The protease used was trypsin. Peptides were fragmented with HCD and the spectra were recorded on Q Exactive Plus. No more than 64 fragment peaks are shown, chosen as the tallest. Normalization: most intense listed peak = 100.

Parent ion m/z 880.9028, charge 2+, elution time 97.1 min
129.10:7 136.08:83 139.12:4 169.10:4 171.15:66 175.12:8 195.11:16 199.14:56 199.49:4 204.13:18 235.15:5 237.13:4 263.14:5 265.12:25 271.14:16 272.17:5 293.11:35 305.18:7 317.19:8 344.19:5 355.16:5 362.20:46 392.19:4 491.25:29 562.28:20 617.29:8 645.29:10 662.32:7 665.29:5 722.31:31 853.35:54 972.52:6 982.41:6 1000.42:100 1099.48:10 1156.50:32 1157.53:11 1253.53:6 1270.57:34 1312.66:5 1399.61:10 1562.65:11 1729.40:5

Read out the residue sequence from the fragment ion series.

With m/z 880.9028 and charge 2+, the precursor has a neutral mass of 1759.791 Da.

y ladder, starting at 19.018 for water plus a proton, read from the C-terminus:
y2 204.13: +185.11 = maybe G + K; order not shown
y3 305.18: +101.05 = T
y 562.28: +257.10 = maybe A + W, or C(+57.02) + P, or E + Q; order not shown
y 722.31: +160.03 = C(+57.02)
y 853.35: +131.04 = M
y 1000.42: +147.07 = F
y 1099.48: +99.06 = V
y 1156.50: +57.02 = G
y 1562.65: +406.15 = an unassigned stretch
Beyond the last y ion, up to the whole peptide (MH+): 198.15 = a mass that would fit V + V

b series from the N-terminal end, starting value H+ (1.007):
b2 199.14: +198.13 = a mass that would fit V + V
b3 362.20: +163.06 = Y
b4 491.25: +129.05 = E
b6 662.32: +171.07 = maybe G + N; order not shown
b 1270.57: +608.25 = an unassigned stretch
b 1399.61: +129.04 = E

Joining the ladders at b 491.25 and y 1156.50: 114.06 = N
Joining the ladders at b 1270.57 and y 562.28: 71.04 = A
Joining the ladders at b 1399.61 and y 305.18: 57.02 = G

Sequence with mass gaps: [198.13]YENGVFMC(+57.02)AEGT[185.11].

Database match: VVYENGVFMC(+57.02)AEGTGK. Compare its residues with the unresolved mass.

The gap of 198.13 is VV, calculated 198.137.
The gap of 185.11 is GK, calculated 185.116.
Calculated mass 1759.791 Da; observed 1759.791 Da.

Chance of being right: 99%
Ions assigned:
204.13: y2
305.18: y3
562.28: y6
722.31: y7
853.35: y8
1000.42: y9
1099.48: y10
1156.50: y11
1562.65: y14
199.14: b2
362.20: b3
491.25: b4
662.32: b6
1270.57: b11
1399.61: b12
129.10: y1-H2O
982.41: y9-H2O
344.19: b3-H2O
645.29: b6-NH3
1253.53: b11-NH3
171.15: a2
235.15: internal VY-CO
263.14: internal VY
265.12: internal YE-CO
271.14: internal NGV
293.11: internal YE
136.08: imm. Y